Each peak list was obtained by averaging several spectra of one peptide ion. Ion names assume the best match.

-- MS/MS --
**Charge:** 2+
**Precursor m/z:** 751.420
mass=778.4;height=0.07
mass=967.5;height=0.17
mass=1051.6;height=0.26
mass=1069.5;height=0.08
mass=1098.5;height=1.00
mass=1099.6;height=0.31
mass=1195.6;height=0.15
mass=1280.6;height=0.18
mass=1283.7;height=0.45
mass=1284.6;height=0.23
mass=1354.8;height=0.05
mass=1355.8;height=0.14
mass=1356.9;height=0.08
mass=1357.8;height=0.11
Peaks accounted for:
967.5: y_5
1098.5: y_6 +M
778.4: b_4
1051.6: b_6 +C[Carbamidomethyl]L
1099.6: y_6 13C
Putative IDs:
1) [iTRAQ8plex]-VMENC[Carbamidomethyl]LK[iTRAQ8plex] (0.99)
Mods: an iTRAQ 8-plex tag on the N-terminus, carbamidomethylation on C5 and an iTRAQ 8-plex tag on K7 | Elemental formula: C50[13C]14H112N16[15N]2O18S2 | Calculated monoisotopic mass: 1500.8254 Da | Share of listed intensity explained: 55% | Bonds covered: 4 of 6 | Protein match: GDP-mannose 3,5-epimerase (At5g28840, Q93VR3) | Location: 81-87 | Stretches of unproven order: E3-N4, C5-L6

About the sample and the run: The sample was prepared from Arabidopsis thaliana. Fragmentation | CID. Expect fragment mass errors of up to 0.5 m/z.